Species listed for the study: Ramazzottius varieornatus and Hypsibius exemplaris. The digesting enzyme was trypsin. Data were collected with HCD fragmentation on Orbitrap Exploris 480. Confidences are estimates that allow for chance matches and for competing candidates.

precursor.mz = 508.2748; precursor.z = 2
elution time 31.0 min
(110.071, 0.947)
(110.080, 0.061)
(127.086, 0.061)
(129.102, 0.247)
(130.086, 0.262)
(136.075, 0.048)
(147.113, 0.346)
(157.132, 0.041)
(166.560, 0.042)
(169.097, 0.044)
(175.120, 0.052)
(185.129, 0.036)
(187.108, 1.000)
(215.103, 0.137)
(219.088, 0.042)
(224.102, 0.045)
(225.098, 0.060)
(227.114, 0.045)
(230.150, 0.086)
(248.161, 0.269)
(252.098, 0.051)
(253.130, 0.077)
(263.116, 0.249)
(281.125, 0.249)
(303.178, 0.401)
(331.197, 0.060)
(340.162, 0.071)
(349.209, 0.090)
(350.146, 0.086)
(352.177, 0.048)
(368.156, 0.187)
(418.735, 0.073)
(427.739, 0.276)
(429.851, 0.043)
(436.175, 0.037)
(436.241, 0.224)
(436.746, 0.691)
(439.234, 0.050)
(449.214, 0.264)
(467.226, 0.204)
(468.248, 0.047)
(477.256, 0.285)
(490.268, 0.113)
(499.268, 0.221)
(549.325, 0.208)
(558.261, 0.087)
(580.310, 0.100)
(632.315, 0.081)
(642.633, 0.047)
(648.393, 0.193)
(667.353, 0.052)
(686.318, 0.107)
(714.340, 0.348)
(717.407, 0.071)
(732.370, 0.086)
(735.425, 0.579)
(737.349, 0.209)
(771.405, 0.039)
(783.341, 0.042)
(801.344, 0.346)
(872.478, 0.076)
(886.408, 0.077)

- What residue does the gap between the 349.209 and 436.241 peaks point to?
  A gap of 87.032 fits serine (S), residue mass 87.032.

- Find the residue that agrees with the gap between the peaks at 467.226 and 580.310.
  With a residue mass of 113.084, leucine or isoleucine (L/I) matches the gap of 113.084.

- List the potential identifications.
  (ac)-THSVISTTK (0.99)

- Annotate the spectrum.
  110.071 [imm. H], 129.102 [y1-H2O], 130.086 [y1-NH3], 147.113 [y1], 169.097 [int. SV-H2O], 187.108 [int. SV], 225.098 [int. HS], 230.150 [y2-H2O], 248.161 [y2], 253.130 [a2], 263.116 [b2-H2O], 281.125 [b2], 331.197 [y3-H2O], 340.162 [a3], 349.209 [y3], 350.146 [b3-H2O], 368.156 [b3], 427.739 [y8-H2O^2+], 436.241 [y4], 436.746 [y8^2+], 449.214 [b4-H2O], 467.226 [b4], 499.268 [precursor-H2O^2+], 549.325 [y5], 580.310 [b5], 648.393 [y6], 735.425 [y7], 872.478 [y8]